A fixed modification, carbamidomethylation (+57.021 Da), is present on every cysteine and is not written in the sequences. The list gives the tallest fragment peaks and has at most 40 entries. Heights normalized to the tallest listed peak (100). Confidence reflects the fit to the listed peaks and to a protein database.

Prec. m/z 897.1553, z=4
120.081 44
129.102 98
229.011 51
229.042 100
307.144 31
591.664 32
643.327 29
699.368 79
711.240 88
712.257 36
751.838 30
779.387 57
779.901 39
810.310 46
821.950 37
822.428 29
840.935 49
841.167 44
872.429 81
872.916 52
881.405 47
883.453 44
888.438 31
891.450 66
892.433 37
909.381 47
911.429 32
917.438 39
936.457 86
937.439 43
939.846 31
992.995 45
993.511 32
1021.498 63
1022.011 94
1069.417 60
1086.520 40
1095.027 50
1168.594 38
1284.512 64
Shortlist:
1) KNVAGDGVNRCILCGEQLGM[Oxidation]LGSACVVCEDCK [90%]
Modified residues: oxidation on M20 | Monoisotopic mass: 3584.5972 Da | Error: -1.4 ppm | Share of listed intensity explained: 47% | Backbone bonds with an ion: 13 of 31 | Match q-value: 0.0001 | From protein: Rabphilin-3A (RPH3A, Q9Y2J0) | Protein positions: 88-119 | Taxon: Homo sapiens | Neutral mass: 3584.592 Da | Residues the ladder does not order: K1-L13, G15-E16, G22-A24, C28-D30, C31-K32
Peak identities: 129.102 (y1-H2O) | 307.144 (y2) | 699.368 (b13(2+)) | 711.240 (y5) | 779.387 (b14(2+)) | 810.310 (y6) | 872.429 (b16(2+)) | 909.381 (y7) | 936.457 (b17(2+)) | 992.995 (b18(2+)) | 993.511 (b10-H2O) | 1021.498 (b19(2+)) | 1069.417 (y8) | 1086.520 (b20-NH3(2+)) | 1095.027 (b20(2+)) | 1284.512 (y11)

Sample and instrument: The biological source of the sample is Homo sapiens. The digest was prepared with Lys-N. The peptide ions were fragmented by HCD; the mass spectrometer was Orbitrap Eclipse.